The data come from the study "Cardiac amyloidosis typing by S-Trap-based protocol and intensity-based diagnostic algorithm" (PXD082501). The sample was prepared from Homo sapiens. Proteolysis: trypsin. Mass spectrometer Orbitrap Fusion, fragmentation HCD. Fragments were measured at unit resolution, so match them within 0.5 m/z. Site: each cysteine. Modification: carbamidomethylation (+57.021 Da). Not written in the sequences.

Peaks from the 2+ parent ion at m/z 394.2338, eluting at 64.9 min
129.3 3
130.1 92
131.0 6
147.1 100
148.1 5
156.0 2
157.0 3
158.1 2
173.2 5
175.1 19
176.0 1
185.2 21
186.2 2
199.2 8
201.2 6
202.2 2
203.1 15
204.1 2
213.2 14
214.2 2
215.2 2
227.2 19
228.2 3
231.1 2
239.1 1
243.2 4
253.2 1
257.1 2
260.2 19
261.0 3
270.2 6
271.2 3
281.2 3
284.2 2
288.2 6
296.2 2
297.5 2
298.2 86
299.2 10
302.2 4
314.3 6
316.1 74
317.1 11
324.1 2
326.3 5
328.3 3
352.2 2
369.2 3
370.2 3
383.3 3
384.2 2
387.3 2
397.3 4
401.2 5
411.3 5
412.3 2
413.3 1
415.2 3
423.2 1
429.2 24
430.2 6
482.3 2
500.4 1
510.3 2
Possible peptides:
* EADIVIK - very likely
Modified residues: none
Calculated monoisotopic mass: 786.4487 Da
Precursor error: +5.5 ppm
Bonds covered: 5 of 6
Neutral mass: 786.453 Da
Interpreted peaks: y1-NH3 130.1 | y1 147.1 | a2 173.2 | b2 201.2 | y2-NH3 243.2 | y2 260.2 | a3 288.2 | b3-H2O 298.2 | b3 316.1 | b4-H2O 411.3 | b4 429.2 | b4 isotope 430.2